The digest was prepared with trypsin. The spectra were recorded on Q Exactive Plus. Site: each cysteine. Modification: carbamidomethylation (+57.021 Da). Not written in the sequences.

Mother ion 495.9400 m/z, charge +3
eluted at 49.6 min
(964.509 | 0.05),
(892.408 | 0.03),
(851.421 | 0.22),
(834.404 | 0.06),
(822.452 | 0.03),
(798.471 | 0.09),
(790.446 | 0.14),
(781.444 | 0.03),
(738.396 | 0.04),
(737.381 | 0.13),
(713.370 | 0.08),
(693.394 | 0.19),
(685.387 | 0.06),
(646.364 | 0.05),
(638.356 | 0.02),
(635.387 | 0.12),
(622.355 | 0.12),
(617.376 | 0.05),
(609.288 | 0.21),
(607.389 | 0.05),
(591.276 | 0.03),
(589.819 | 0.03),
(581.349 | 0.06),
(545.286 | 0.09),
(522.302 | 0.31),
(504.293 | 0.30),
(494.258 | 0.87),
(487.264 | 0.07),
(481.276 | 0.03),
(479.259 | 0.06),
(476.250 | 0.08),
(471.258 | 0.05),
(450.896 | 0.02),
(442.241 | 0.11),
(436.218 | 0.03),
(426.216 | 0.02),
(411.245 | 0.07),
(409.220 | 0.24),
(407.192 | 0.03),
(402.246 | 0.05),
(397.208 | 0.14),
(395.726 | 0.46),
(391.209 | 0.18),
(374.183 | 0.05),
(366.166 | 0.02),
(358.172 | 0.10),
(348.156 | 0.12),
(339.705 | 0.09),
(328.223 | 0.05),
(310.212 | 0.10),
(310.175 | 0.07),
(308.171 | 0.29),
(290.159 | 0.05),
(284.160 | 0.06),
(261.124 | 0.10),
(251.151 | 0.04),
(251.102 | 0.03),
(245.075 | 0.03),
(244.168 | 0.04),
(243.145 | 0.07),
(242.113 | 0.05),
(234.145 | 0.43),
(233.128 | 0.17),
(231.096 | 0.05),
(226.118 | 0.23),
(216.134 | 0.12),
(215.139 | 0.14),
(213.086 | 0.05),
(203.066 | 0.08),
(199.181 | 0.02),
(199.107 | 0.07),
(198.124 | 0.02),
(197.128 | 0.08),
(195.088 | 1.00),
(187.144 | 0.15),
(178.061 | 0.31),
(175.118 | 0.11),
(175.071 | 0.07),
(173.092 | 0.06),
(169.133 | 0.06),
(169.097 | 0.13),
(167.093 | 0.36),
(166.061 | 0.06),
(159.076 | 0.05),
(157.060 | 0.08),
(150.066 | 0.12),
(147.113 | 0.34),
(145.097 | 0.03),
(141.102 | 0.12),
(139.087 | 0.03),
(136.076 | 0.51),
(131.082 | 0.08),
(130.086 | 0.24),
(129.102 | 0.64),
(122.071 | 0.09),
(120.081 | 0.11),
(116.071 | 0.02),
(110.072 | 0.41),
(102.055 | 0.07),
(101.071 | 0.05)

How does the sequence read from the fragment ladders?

The neutral mass is 1484.798 Da for the 3+ precursor at m/z 495.9400.

y series, read from the C-terminus, starting from water plus a proton (19.018):
y1 147.113: +128.095 = K
y2 234.145: +87.032 = S
y3 397.208: +163.063 = Y
y4 494.258: +97.050 = P
y5 609.288: +115.030 = D
y6 737.381: +128.093 = K
y7 851.421: +114.040 = N
y8 964.509: +113.088 = L/I
From the final y ion to the whole peptide (MH+): 521.30 = a gap of unknown composition

b series, N-terminal residue first, counted from a proton (1.007):
b2 195.088: +194.081 = a gap that fits G + H (order open)
b3 308.171: +113.083 = L/I
b4 409.220: +101.049 = T
b5 522.302: +113.082 = L/I
b6 635.387: +113.085 = L/I

Partial sequence: [194.081 Da]LTLLNKDPYSK. Any L could be I.

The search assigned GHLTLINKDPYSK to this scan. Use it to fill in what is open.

- GH: calculated 194.080, observed 194.081
Calculated mass 1484.799 Da; observed 1484.798 Da.

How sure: confident, 99%
Fragment ions:
* 110.072 = immonium H
* 129.102 = y1-H2O
* 130.086 = y1-NH3
* 136.076 = immonium Y
* 147.113 = y1
* 167.093 = a2
* 187.144 = internal LT-CO
* 195.088 = b2
* 197.128 = internal LT-H2O
* 199.107 = y3²⁺
* 213.086 = internal DP
* 215.139 = internal LT
* 216.134 = y2-H2O
* 233.128 = internal PY-CO
* 234.145 = y2
* 243.145 = internal NK
* 251.102 = internal YS
* 251.151 = internal HL
* 261.124 = internal PY
* 290.159 = b3-H2O
* 308.171 = b3
* 310.212 = internal LTL-H2O
* 328.223 = internal LTL
* 348.156 = internal PYS
* 358.172 = internal NKD
* 391.209 = b4-H2O
* 397.208 = y3
* 409.220 = b4
* 426.216 = y7²⁺
* 471.258 = internal INKD
* 476.250 = y4-H2O
* 494.258 = y4
* 504.293 = b5-H2O
* 522.302 = b5
* 589.819 = y10²⁺
* 591.276 = y5-H2O
* 607.389 = a6
* 609.288 = y5
* 617.376 = b6-H2O
* 635.387 = b6
* 646.364 = y11²⁺
* 737.381 = y6
* 834.404 = y7-NH3
* 851.421 = y7
* 964.509 = y8